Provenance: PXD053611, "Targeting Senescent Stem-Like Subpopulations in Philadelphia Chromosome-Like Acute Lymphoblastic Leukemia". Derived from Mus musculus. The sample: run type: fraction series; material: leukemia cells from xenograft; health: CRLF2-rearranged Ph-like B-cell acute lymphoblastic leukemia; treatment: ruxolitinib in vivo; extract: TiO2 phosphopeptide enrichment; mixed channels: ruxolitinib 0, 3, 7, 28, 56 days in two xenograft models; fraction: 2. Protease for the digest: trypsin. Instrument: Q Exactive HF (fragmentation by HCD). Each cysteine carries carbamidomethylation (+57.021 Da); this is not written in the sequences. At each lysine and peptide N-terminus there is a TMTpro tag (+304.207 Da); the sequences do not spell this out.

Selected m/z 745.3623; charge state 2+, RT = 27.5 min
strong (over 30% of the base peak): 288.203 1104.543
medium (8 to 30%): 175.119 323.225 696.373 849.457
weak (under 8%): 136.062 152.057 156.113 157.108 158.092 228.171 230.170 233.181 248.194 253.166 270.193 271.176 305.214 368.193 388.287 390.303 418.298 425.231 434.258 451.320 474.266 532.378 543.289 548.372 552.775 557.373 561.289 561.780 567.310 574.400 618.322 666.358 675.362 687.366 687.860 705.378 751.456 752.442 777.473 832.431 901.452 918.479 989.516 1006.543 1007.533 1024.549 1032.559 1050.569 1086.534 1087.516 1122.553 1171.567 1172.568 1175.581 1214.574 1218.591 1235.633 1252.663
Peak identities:
157.108	y1-H2O
158.092	y1-NH3
175.119	y1
270.193	y2-H2O
271.176	y2-NH3
288.203	y2
305.214	cleaved tag
390.303	a1
418.298	b1
425.231	b4^2
474.266	y4
543.289	y5-H3PO4
552.775	b7-H3PO4^2
557.373	b2-NH3
574.400	b2
696.373	precursor-H3PO4^2
832.431	b4-NH3
849.457	b4
918.479	b5-H3PO4
989.516	b6-H3PO4
1104.543	b7-H3PO4
Candidates, best first:
1) LRCDS(ph)ADLR, probability 99%
Mods: phosphorylation on S5 | Chemical formula: C51[13C]7H102N17[15N]2O22PS | Calculated monoisotopic mass: 1488.7081 Da | Intensity explained: 68% | Bond coverage: 6 of 8 | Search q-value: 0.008 | From protein: Bcl-2-associated transcription factor 1 (Bclaf1, Q8K019) | Order not shown by the fragments: C3-D4, A6-D7